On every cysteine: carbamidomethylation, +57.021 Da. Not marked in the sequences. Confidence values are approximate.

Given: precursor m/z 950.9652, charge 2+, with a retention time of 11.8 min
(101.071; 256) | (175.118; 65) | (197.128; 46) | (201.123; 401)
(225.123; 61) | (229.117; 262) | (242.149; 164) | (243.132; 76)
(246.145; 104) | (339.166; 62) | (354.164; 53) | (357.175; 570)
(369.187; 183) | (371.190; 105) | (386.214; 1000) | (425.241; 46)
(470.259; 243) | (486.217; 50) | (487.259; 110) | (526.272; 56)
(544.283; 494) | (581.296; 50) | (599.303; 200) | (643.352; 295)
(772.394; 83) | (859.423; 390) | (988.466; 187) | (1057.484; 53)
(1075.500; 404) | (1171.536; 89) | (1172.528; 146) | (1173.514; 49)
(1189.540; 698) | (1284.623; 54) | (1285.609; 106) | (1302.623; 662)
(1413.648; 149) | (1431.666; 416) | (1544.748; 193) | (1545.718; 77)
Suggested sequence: DLQLELNSESEVGTPGGR - very high, 99%
Backbone bonds with an ion: 14 of 17; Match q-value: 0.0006; Residues the ladder does not order: D1-L2, P15-G17
Fragment matches:
101.071,imm(Q)
175.118,y1
201.123,a2
225.123,int LE-H2O
229.117,b2
242.149,int LQ
243.132,int LE
339.166,b3-H2O
357.175,b3
369.187,y4-NH3
371.190,int QLE
386.214,y4
470.259,b4
487.259,y5
526.272,y6-H2O
544.283,y6
581.296,b5-H2O
599.303,b5
643.352,y7
772.394,y8
859.423,y9
988.466,y10
1057.484,y11-H2O
1075.500,y11
1171.536,y12-H2O
1189.540,y12
1284.623,y13-H2O
1302.623,y13
1413.648,y14-H2O
1431.666,y14
1544.748,y15

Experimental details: The digestion used trypsin. What were the spectra measured on? Orbitrap Fusion Lumos.